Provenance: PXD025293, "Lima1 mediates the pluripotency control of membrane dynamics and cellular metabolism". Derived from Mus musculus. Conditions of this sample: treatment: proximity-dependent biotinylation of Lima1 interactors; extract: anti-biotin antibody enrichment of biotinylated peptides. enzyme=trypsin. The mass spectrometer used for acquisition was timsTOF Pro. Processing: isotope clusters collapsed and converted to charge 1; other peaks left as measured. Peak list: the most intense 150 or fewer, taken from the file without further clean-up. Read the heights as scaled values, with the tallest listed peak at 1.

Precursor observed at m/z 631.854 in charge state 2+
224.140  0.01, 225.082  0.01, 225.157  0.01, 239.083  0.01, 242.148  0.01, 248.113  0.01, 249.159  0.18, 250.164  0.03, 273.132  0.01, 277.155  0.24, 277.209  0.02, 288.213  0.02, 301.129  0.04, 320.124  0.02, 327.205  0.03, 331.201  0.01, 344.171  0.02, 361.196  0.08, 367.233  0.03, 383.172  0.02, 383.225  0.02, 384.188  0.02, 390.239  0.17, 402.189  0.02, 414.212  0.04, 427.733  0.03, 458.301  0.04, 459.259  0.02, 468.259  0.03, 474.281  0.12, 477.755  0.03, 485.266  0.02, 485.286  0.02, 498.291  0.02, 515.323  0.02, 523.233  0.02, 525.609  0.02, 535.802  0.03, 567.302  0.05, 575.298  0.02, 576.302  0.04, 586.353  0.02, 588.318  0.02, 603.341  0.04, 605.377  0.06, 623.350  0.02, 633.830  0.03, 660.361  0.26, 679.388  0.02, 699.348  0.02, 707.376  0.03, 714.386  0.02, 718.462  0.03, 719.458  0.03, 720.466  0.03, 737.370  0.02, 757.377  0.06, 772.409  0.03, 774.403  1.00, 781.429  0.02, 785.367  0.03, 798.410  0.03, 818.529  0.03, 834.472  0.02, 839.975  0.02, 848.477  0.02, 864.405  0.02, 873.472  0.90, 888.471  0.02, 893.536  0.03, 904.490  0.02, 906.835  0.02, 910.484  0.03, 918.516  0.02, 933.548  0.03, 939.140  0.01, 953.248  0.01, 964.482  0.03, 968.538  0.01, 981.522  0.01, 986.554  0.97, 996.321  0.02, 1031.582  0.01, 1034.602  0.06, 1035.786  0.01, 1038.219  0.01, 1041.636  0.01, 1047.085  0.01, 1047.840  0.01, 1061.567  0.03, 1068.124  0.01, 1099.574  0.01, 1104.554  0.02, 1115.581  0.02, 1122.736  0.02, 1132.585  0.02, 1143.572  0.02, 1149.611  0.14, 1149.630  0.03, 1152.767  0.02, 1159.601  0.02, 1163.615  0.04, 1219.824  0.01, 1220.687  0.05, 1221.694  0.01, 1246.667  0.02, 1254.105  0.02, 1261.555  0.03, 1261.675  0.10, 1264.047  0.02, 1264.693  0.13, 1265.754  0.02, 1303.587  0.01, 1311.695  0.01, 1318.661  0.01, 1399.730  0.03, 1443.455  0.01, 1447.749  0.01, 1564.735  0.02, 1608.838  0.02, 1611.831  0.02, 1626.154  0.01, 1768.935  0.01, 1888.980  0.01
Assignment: LYLVNWIWR
Probability: 99%
Other candidates: -
Molecular formula: C64H91N15O12
Theoretical neutral mass: 1261.6972 Da
Matched intensity: 64%
Cleavages seen: 7 of 8
Protein: ER lumen protein-retaining receptor 2 (Kdelr2, Q9CQM2)
Position in protein: 161-169
Protein's organism: Mus musculus
Neutral mass: 1261.693 Da
Residues whose order the peaks leave open: W8-R9
Assigned peaks:
| m/z | ion |
|---|---|
| 249.159 | a2 |
| 250.164 | a2 isotope |
| 273.132 | internal NW-CO |
| 277.155 | b2 |
| 301.129 | internal NW |
| 327.205 | internal LVN |
| 344.171 | y2-NH3 |
| 361.196 | y2 |
| 390.239 | b3 |
| 414.212 | internal NWI |
| 474.281 | y3 |
| 485.266 | y7-NH3 2+ |
| 660.361 | y4 |
| 757.377 | y5-NH3 |
| 772.409 | b6-NH3 |
| 774.403 | y5 |
| 873.472 | y6 |
| 986.554 | y7 |
| 1132.585 | y8-NH3 |
| 1149.611 | y8 |